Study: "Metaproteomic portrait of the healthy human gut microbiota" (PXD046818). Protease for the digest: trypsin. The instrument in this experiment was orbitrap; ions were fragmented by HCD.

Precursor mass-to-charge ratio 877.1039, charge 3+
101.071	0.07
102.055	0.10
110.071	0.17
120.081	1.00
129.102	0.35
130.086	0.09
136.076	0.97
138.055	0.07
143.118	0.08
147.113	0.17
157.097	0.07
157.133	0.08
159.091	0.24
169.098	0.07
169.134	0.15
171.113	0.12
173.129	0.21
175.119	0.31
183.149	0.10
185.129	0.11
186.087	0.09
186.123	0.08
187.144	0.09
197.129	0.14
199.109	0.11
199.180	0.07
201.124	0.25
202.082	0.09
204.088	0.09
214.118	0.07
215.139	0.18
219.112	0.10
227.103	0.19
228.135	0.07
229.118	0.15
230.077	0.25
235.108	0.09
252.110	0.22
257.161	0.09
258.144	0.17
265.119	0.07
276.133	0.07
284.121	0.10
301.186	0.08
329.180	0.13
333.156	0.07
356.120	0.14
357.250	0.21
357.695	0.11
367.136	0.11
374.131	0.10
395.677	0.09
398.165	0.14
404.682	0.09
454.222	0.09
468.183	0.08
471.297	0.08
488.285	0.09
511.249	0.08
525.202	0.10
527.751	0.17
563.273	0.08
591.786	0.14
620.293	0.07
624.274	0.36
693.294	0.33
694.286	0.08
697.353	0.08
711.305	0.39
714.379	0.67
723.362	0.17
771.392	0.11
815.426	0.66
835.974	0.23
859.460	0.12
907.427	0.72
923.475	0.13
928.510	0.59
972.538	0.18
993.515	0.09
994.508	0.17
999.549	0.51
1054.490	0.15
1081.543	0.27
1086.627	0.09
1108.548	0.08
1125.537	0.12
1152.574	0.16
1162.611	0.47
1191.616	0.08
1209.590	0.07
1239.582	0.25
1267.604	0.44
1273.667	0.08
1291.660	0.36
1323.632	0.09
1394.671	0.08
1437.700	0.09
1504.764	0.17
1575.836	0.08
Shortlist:
* NHDTGVSPVFAGGVEYAITPEIAT[+27.9949]R	85%
* another sequence or form	15%
PTMs: formylation on T24
Molecular formula: C116H177N31O39
Theoretical neutral mass: 2628.2820 Da
Error: +3.0 ppm
Matched intensity: 69%
Ions assigned:
175.12  y1 +R
488.29  y4 +IAT[+27.9949]
714.38  y6 +PE
357.70  y6++
815.43  y7 +T
928.51  y8 +I
999.55  y9 +A
1162.61  y10 +Y
1291.66  y11 +E
1504.76  y14 +GGV
252.11  b2 +NH
367.14  b3 +D
468.18  b4 +T
525.20  b5 +G
624.27  b6 +V
711.31  b7 +S
404.68  b8++ +P
907.43  b9 +V
454.22  b9++
1054.49  b10 +F
527.75  b10++
1125.54  b11 +A
563.27  b11++
591.79  b12++ +G
1239.58  b13 +G
620.29  b13++
697.35  y6-NH3
994.51  y19-H2O++
693.29  b7-H2O
694.29  b7-NH3
395.68  b8-H2O++
129.10  int GV-CO
157.10  int GV
157.13  int AI-CO
169.13  int PV-CO
171.11  int TP-CO
185.13  int AI
186.09  int AGG
187.14  int IT-CO
197.13  int PV
199.11  int TP
201.12  int VE-CO
214.12  int GGV
215.14  int IT
219.11  int FA
227.10  int PE
229.12  int VE
235.11  int YA
258.14  int TGV
276.13  int FAG
333.16  int FAGG
102.06  immonium E
110.07  immonium H
120.08  immonium F
136.08  immonium Y